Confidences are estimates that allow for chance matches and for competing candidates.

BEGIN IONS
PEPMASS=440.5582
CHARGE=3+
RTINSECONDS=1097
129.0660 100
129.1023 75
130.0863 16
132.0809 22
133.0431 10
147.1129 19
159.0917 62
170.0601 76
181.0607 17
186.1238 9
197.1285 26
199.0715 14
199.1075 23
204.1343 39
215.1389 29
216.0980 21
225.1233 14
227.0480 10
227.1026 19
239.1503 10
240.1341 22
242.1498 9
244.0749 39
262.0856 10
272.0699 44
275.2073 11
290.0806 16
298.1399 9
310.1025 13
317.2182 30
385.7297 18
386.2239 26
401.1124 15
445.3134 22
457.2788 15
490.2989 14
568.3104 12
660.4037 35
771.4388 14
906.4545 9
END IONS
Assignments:
y1-H2O: 129.1023
y1-NH3: 130.0863
C(cam) immonium: 133.0431
y1: 147.1129
y2-H2O: 186.1238
y2: 204.1343
a2: 262.0856
b2-H2O: 272.0699
b2: 290.0806
y3: 317.2182
y7-H2O 2+: 385.7297
y7-NH3 2+: 386.2239
b3-H2O: 401.1124
y4: 445.3134
internal-SQKL: 457.2788
y6: 660.4037
y7-NH3: 771.4388
Peptide matches:
1. EC[Carbamidomethyl]ELQSQKLGK | 99%
Mods: carbamidomethylation on C2
Molecular formula: C54H94N16O20S
Theoretical neutral mass: 1318.6551 Da
Explained intensity: 42%
Bond coverage: 6 of 10
Precursor neutral mass: 1318.653 Da

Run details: The sample: run type: standard. Frag. method: HCD. The sample consists of synthetic peptides.